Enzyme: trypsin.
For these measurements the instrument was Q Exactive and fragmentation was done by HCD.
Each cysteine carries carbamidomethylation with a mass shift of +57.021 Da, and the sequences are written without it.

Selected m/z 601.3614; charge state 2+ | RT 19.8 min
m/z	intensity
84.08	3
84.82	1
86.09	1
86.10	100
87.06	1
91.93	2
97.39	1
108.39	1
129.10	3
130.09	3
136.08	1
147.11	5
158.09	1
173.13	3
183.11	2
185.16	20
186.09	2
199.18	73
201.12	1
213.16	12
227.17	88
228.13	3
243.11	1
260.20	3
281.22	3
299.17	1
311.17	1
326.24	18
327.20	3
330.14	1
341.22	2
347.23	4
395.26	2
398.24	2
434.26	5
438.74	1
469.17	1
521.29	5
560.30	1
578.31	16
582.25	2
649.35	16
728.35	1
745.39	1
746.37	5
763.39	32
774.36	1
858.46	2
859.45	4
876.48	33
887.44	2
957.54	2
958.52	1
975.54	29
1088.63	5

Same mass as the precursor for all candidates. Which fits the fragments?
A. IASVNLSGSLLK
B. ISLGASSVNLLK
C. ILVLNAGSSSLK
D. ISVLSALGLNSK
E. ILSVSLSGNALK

(C)

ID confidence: almost certain
Fragment assignments: imm. K-NH3 84.08; imm. L/I 86.10; imm. N 87.06; y1-H2O 129.10; y1-NH3 130.09; y1 147.11; int(NA-CO) 158.09; int(SL-CO) 173.13; int(SL-H2O) 183.11; int(LV-CO) 185.16; int(NA) 186.09; a2 199.18; int(SL) 201.12; int(LV) 213.16; b2 227.17; int(LN) 228.13; int(NAG) 243.11; y2 260.20; int(LNA) 299.17; b3 326.24; int(VLN) 327.20; int(NAGS) 330.14; y3 347.23; int(VLNA) 398.24; y4 434.26; y9++ 438.74; y5 521.29; y6-H2O 560.30; y6 578.31; y7 649.35; y8-H2O 745.39; y8-NH3 746.37; y8 763.39; y9-H2O 858.46; y9-NH3 859.45; y9 876.48; y10-H2O 957.54; y10-NH3 958.52; y10 975.54; y11 1088.63